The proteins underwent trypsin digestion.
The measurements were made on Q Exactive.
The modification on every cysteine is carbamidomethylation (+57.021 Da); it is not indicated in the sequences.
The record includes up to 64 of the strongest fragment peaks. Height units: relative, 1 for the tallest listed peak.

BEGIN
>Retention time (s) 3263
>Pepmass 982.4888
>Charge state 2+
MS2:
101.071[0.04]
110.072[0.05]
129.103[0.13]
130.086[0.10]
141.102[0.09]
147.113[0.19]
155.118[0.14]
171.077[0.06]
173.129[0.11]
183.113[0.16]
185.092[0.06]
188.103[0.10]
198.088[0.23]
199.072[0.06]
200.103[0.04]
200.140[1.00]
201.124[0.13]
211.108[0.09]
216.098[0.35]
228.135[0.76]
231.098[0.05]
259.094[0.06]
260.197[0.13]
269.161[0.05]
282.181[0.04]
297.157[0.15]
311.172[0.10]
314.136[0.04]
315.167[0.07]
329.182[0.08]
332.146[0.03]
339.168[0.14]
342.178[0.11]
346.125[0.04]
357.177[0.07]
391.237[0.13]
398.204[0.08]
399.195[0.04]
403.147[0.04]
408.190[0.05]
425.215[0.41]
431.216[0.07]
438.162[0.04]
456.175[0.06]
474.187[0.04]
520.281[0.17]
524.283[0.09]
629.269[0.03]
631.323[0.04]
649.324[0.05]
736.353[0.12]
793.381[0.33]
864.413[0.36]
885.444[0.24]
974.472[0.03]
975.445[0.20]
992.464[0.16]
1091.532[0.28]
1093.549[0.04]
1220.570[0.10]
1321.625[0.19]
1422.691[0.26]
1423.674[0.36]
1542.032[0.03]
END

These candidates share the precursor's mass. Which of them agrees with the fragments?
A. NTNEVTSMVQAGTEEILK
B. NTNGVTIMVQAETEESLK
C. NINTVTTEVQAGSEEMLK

C, sequence NINTVTTEVQAGSEEMLK.

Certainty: 99%
What each peak is: immonium Q (101.07); y1-H2O (129.10); y1-NH3 (130.09); y1 (147.11); int. TV-CO (173.13); int. TV-H2O (183.11); int. NT-CO (188.10); int. NT-H2O (198.09); int. QA (200.10); a2 (200.14); int. TV (201.12); b2-NH3 (211.11); int. NT (216.10); b2 (228.14); int. TE (231.10); int. EE (259.09); y2 (260.20); int. NTV-H2O (297.16); int. INT-H2O (311.17); int. TTE-H2O (314.14); int. NTV (315.17); int. INT (329.18); int. TTE (332.15); int. EVQ-H2O (339.17); b3 (342.18); int. SEE (346.13); int. EVQ (357.18); y3 (391.24); int. GSEE (403.15); b4-H2O (425.22); int. VTTE (431.22); y4 (520.28); b5-H2O (524.28); y5-H2O (631.32); y5 (649.32); y6 (736.35); y7 (793.38); y8 (864.41); y9-H2O (974.47); y9-NH3 (975.45); y9 (992.46); y10 (1091.53); y11 (1220.57); y12 (1321.63); y13 (1422.69)